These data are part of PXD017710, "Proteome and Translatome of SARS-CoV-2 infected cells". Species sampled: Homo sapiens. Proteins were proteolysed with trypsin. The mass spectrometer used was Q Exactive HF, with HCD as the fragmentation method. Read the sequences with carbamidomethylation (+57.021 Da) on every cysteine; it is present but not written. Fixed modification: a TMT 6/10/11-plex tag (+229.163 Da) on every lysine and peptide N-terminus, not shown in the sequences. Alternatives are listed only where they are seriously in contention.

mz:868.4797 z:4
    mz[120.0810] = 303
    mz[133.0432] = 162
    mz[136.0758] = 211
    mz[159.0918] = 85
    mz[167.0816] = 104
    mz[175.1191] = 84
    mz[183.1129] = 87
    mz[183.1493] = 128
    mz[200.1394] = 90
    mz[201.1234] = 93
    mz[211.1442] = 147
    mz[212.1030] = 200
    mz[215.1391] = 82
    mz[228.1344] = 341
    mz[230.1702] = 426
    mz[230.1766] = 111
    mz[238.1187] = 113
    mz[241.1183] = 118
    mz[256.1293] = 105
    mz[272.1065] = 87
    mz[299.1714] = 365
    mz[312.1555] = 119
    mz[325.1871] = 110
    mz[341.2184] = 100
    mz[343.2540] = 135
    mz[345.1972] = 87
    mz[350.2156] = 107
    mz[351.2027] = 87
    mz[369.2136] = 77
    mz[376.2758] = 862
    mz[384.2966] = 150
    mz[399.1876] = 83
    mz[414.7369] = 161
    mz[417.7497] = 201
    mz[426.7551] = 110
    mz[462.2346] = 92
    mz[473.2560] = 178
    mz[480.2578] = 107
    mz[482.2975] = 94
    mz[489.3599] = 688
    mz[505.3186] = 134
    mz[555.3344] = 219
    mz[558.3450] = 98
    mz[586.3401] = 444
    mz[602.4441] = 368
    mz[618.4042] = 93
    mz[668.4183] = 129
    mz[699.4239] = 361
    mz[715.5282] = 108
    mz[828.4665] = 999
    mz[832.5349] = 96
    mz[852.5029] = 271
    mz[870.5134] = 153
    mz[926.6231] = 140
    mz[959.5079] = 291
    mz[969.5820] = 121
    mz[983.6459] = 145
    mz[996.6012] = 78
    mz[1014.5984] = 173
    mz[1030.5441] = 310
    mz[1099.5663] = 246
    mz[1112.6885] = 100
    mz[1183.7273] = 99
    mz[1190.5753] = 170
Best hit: DQIIEMACLITDSDLNILAEGPNLIIK, 99%
Modifications: only the fixed ones | Chemical formula: C147[13C]8H262N34[15N]2O48S2 | Calculated monoisotopic mass: 3469.8818 Da | Precursor error: +2.3 ppm | Explained intensity: 56% | Bond coverage: 16 of 26 | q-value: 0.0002 | From protein: Oligoribonuclease, mitochondrial (REXO2, Q9Y3B8) | Position in protein: 58-84 | Protein's organism: Homo sapiens | Measured neutral mass: 3469.890 Da
Matched peaks: y1 = 376.2758 | y2 = 489.3599 | y3 = 602.4441 | y4 = 715.5282 | y6 = 926.6231 | y7 = 983.6459 | y8 = 1112.6885 | y9 = 1183.7273 | b1 = 345.1972 | b2 = 473.2560 | b3 = 586.3401 | b4 = 699.4239 | b5 = 828.4665 | b6 = 959.5079 | b7 = 1030.5441 | b8 = 1190.5753 | a3 = 558.3450 | int(LN-CO) = 200.1394 | int(PN) = 212.1030 | int(IT) = 215.1391 | int(LN) = 228.1344 | int(PNL) = 325.1871 | int(LNI) = 341.2184 | Imm-C(cam) = 133.0432 | whole tag = 230.1702